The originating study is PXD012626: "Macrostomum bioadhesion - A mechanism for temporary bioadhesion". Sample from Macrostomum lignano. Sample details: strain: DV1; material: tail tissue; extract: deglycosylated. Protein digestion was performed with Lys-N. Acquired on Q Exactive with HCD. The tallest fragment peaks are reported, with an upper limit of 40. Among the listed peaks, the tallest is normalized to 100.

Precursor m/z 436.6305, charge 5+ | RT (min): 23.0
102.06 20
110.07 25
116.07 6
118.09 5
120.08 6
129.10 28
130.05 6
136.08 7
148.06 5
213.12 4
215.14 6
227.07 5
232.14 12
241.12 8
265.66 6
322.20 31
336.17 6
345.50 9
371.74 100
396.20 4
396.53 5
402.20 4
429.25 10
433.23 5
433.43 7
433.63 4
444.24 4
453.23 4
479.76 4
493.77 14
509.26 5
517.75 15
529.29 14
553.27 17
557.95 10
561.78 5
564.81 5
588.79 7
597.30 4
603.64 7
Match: KELHEREEAAEDARRQLV (0.90)
Mods: none; Molecular formula: C90H151N31O32; Calculated monoisotopic mass: 2178.1141 Da; Share of listed intensity explained: 63%; Backbone bonds with an ion: 8 of 17; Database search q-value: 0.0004; Precursor neutral mass: 2178.116 Da; Order not shown by the fragments: K1-L3, E5-E8, A13-L17
Fragment ions: y1 = 118.09; y6^2+ = 371.74; y7^2+ = 429.25; y8^2+ = 493.77; y9^2+ = 529.29; y10^2+ = 564.81; y14^3+ = 557.95; y15^3+ = 603.64; b9^2+ = 561.78; b10^2+ = 597.30; b2-NH3 = 241.12; b8-NH3^2+ = 517.75; b9-NH3^2+ = 553.27; b10-NH3^2+ = 588.79; precursor-NH3^5+ = 433.23; Imm-E = 102.06; Imm-H = 110.07; precursor-NH3^5+ isotope = 433.43; precursor-NH3^5+ 2nd isotope = 433.63